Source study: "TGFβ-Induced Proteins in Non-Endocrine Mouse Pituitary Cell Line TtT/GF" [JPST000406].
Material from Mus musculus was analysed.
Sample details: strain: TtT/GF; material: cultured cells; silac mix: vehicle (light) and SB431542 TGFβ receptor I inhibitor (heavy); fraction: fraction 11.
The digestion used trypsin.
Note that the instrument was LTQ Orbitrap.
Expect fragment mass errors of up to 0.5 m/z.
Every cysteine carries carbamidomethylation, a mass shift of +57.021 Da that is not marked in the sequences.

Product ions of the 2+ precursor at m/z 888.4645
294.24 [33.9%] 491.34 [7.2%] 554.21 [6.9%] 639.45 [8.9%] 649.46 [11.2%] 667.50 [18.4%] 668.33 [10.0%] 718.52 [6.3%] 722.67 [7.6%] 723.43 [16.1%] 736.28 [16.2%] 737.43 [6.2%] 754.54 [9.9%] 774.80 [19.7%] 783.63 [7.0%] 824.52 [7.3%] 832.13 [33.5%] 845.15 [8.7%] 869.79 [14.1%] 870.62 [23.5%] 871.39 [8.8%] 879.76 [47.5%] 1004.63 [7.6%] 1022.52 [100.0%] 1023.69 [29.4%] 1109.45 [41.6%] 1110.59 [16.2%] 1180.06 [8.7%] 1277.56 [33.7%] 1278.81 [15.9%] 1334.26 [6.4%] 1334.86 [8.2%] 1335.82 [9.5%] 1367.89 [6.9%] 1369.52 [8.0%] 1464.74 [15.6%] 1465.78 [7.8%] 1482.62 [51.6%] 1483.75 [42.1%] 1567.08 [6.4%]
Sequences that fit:
#1 LPSGSGPASPTTGSAVDIR[+6.0201], 99%
Chemical formula: C68[13C]6H124N22O28
Mass error: -0.7 ppm
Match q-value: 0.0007
Protein match: AHNAK nucleoprotein (Ahnak, E9Q616)
Protein positions: 209-227
Species: Mus musculus
Order not fixed by the main ion series: S3-S5, P7-A8, P10-T11, G13-V16, I18-R19
Ions assigned:
- 294.24: y2
- 491.34: y4-NH3
- 639.45: a8 or y13 2+
- 649.46: b8-H2O or y6-NH3
- 667.50: b8
- 668.33: b8 M+1
- 723.43: y7
- 736.28: b9-H2O
- 737.43: b9-H2O M+1
- 754.54: b9
- 783.63: y17 2+
- 824.52: y8
- 832.13: y18 2+
- 879.76: prec-H2O 2+
- 1004.63: y10-H2O
- 1022.52: y10
- 1023.69: y10 M+1
- 1109.45: y11
- 1277.56: y13
- 1334.86: y14
- 1367.89: b16
- 1464.74: b17-H2O
- 1465.78: b17-H2O M+1
- 1482.62: b17
- 1483.75: b17 M+1